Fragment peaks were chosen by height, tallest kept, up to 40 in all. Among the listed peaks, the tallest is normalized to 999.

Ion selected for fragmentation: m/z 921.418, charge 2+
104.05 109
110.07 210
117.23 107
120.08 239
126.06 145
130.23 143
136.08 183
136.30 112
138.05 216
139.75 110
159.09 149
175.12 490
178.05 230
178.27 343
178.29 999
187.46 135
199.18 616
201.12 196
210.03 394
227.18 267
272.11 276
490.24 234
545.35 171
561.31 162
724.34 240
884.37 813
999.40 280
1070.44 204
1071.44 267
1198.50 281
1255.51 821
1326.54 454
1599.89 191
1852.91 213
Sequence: LLGTMAGGAADC[+57.0215]SFWER
How sure: confident, 99%
Calculated monoisotopic mass: 1840.8236 Da | Matched intensity: 55% | Protein match: Proteasome subunit beta type-5 (PSMB5, P28074) | Precursor neutral mass: 1840.821 Da | Termini: one end was not made by the enzyme | Order not shown by the fragments: G3-M5, G8-A9, S13-F14, W15-E16
What each peak is:
y1 175.12
y3 490.24
y5 724.34
y6 884.37
y7 999.40
y8 1070.44
y10 1198.50
y11 1255.51
y12 1326.54
b2 227.18
a2 199.18
immonium M 104.05
immonium F 120.08
immonium W 159.09
y8 iso1 1071.44

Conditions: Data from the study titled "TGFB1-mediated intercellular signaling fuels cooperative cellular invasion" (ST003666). The origin of the sample is Homo sapiens. The study asks how leader and follower cell subpopulations, isolated from a collectively invading cancer cell population by image-guided selection (SaGA), communicate during cooperative invasion. Conditioned media from the two subpopulations were compared by label-free proteomics to define differences in their secreted proteins. Sample details: material: conditioned medium; strain: follower subpopulation. The digest was prepared with trypsin. Mass spectrometer Thermo Orbitrap Fusion Lumos Tribrid, fragmentation HCD.